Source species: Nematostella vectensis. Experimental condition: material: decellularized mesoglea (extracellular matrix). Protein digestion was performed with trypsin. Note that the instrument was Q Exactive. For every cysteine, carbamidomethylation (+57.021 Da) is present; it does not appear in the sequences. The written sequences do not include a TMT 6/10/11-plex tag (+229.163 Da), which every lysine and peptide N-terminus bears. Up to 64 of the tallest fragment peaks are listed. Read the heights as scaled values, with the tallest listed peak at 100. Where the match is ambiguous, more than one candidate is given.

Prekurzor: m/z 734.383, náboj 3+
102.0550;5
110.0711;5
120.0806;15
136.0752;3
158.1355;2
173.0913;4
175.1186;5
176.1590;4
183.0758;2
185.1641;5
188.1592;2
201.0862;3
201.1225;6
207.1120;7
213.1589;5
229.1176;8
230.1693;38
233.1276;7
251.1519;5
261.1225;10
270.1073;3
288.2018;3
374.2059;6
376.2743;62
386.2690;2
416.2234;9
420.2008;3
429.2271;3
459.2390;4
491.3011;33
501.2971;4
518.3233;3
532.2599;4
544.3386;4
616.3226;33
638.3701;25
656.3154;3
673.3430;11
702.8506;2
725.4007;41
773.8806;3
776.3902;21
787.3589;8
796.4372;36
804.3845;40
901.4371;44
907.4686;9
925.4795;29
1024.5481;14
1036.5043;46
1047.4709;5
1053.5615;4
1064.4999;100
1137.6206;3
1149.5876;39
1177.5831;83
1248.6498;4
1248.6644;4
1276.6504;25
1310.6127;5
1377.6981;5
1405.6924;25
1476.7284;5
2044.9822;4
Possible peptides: {"RDDGMPYLVEASFDK": 0.99}
Mods: only the fixed ones; Molecular formula: C92[13C]8H155N21[15N]2O30S; Explained intensity: 91%; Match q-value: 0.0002; Organism: Nematostella vectensis; Neutral mass: 2200.127 Da
Interpreted peaks: 376.2743 -> y(1), 491.3011 -> y(2), 638.3701 -> y(3), 725.4007 -> y(4), 796.4372 -> y(5), 925.4795 -> y(6), 1024.5481 -> y(7), 1137.6206 -> y(8), 386.2690 -> b(1), 501.2971 -> b(2), 251.1519 -> b(2)^2, 616.3226 -> b(3), 673.3430 -> b(4), 804.3845 -> b(5), 901.4371 -> b(6), 1064.4999 -> b(7), 1177.5831 -> b(8), 1276.6504 -> b(9), 1405.6924 -> b(10), 1476.7284 -> b(11), 907.4686 -> y(6)-18, 656.3154 -> b(4)-17, 787.3589 -> b(5)-17, 1047.4709 -> b(7)-17, 776.3902 -> a(5), 1036.5043 -> a(7), 1149.5876 -> a(8), 1248.6498 -> a(9), 1377.6981 -> a(10), 173.0913 -> int. EA-28, 183.0758 -> int. EA-18, 185.1641 -> int. LV-28, 201.0862 -> int. EA, 201.1225 -> int. VE-28, 213.1589 -> int. LV, 229.1176 -> int. VE, 233.1276 -> int. PY-28, 261.1225 -> int. PY, 374.2059 -> int. PYL, 102.0550 -> Imm-E, 120.0806 -> Imm-F, 136.0752 -> Imm-Y, 230.1693 -> intact tag